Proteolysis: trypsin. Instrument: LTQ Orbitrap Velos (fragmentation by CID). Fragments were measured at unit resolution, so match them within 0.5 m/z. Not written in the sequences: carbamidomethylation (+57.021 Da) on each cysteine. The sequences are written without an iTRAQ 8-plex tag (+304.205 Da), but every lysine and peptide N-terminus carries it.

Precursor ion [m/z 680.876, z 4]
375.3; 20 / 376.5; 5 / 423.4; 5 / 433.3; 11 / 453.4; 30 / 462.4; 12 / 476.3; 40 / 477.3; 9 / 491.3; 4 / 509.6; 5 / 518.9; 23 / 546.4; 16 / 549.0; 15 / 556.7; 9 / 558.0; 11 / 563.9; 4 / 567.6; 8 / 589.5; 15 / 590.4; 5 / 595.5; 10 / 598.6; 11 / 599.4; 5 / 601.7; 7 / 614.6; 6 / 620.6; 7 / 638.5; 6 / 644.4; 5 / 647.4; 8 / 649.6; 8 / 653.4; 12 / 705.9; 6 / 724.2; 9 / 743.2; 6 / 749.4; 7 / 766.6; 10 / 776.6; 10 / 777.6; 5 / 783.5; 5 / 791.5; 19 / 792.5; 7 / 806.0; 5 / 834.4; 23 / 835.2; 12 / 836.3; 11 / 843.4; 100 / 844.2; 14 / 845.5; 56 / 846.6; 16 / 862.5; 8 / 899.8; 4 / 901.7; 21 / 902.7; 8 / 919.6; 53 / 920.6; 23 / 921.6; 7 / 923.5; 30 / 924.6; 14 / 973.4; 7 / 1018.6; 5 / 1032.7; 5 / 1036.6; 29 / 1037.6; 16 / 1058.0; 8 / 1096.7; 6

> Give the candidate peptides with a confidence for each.
QLTEM(+15.99)LPSILNQLGADSLTSLR
Posterior probability: 99%

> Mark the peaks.
y3 = 375.3, y4 = 476.3, y5 = 589.5, y7 = 791.5, y8 = 862.5, y9 = 919.6, y10 = 1032.7, y16^2+ = 843.4, b1 = 433.3, b2 = 546.4, b3 = 647.4, b4 = 776.6, b5 = 923.5, b6 = 1036.6, b10^2+ = 724.2, b13^2+ = 901.7, b6-H2O = 1018.6, y3 13C = 376.5, y4 13C = 477.3, y5 13C = 590.4, b4 13C = 777.6, y7 13C = 792.5, y9 13C = 920.6, b5 13C = 924.6

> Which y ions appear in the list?
y3, y4, y5, y7, y8, y9, y10 and y16.

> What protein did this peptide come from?
Transcription factor BTF3 (Btf3, A6I541, Rattus norvegicus), residues 142 to 163; the same sequence is also encoded elsewhere (other genes: 2).

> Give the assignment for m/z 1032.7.
m/z 1032.7, ion y10, the last 10 residues (LGADSLTSLR), charge 1+.